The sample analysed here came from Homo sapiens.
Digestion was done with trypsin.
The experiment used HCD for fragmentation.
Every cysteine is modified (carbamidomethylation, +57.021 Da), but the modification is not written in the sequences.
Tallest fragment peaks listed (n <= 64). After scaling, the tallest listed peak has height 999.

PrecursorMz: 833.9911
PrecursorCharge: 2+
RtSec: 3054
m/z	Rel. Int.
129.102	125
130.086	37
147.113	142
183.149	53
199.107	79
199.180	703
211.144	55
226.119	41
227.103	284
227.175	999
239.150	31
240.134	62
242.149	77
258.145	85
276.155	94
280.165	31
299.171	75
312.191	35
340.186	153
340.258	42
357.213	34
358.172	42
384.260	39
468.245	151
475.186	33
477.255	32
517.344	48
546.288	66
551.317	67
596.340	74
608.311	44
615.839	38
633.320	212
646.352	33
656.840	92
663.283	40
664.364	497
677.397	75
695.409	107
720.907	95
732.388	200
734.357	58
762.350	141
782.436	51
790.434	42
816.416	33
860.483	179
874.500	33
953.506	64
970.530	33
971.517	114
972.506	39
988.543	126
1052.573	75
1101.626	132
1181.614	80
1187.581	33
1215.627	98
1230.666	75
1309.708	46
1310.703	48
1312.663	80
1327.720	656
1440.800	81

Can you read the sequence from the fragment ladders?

Taking the precursor at m/z 833.9911 with its charge of 2+, we get a neutral mass of 1665.968 Da.

Starting from water plus a proton (19.018), the y series reads from the C-terminus:
y1 147.113: +128.095 = K
y2 276.155: +129.042 = E
y 546.288: +270.133 = a gap (could be N + R, in either order)
y 633.320: +87.032 = S
y 732.388: +99.068 = V
y 860.483: +128.095 = K
y 988.543: +128.060 = Q
y 1101.626: +113.083 = L/I
y 1230.666: +129.040 = E
y 1327.720: +97.054 = P
y 1440.800: +113.080 = L/I
What is left from the last y ion to MH+: 226.17 = perhaps L/I + L/I

The b series is read from the N-terminus and starts from a proton (1.007):
b2 227.175: +226.168 = perhaps L/I + L/I
b3 340.258: +113.083 = L/I

The steps fix [gap 226.168]LPELQKVS[gap 270.133]EK, where a mass stands for residues that they leave open. Mass does not tell L from I, so L stands for either.

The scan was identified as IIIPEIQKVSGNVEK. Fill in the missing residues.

226.168 Da is II, whose residues add up to 226.168.
270.133 Da is GNV, whose residues add up to 270.133.
Peptide mass: 1665.967 Da (calculated).

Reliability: very strong
Ion assignments: 147.113: y1 | 276.155: y2 | 546.288: y5 | 633.320: y6 | 732.388: y7 | 860.483: y8 | 988.543: y9 | 1101.626: y10 | 551.317: y10^2+ | 1230.666: y11 | 615.839: y11^2+ | 1327.720: y12 | 664.364: y12^2+ | 1440.800: y13 | 720.907: y13^2+ | 227.175: b2 | 340.258: b3 | 129.102: y1-H2O | 130.086: y1-NH3 | 258.145: y2-H2O | 357.213: y3-H2O | 970.530: y9-H2O | 971.517: y9-NH3 | 1309.708: y12-H2O | 1310.703: y12-NH3 | 199.180: a2 | 183.149: internal-IP-CO | 199.107: internal-PE-CO | 211.144: internal-IP | 227.103: internal-PE | 242.149: internal-IQ | 340.186: internal-IPE | 358.172: internal-VSGN | 468.245: internal-PEIQ | 596.340: internal-PEIQK | 695.409: internal-PEIQKV